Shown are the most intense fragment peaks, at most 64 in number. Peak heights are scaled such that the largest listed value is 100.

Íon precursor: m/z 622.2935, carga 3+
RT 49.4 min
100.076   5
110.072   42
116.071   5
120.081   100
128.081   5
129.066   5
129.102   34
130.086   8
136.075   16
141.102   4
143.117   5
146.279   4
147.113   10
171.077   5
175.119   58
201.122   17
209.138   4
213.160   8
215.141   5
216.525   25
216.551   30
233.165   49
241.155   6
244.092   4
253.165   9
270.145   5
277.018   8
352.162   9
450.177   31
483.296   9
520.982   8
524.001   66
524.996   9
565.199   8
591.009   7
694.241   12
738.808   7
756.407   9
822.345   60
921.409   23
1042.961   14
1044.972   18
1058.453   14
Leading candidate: FIQGFVDHVKEDC[+57.0215]DR - 0.99
Modified residues: carbamidomethylation on C13
Formula: C81H121N23O26S
Calculated monoisotopic mass: 1863.8574 Da
Explained intensity: 52%
Bond coverage: 7 of 14
Protein match: Prosaposin (Psap, Q61207)
Location: 217-231
Protein's organism: Mus musculus
Precursor neutral mass: 1863.859 Da
Termini: one end was not made by the enzyme
Fragment assignments: 175.119 -> y1 | 450.177 -> y3 | 565.199 -> y4 | 694.241 -> y5 | 822.345 -> y6 | 921.409 -> y7 | 1058.453 -> y8 | 233.165 -> a2 | 352.162 -> VDH internal | 110.072 -> imm H | 120.081 -> imm F

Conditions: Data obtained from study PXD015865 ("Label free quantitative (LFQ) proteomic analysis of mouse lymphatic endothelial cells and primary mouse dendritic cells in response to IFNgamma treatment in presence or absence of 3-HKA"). The specimen is from Mus musculus. Sample details: extract: total cell lysate, 1D gel bands. Protein cleavage by trypsin. Spectra were acquired on Q Exactive.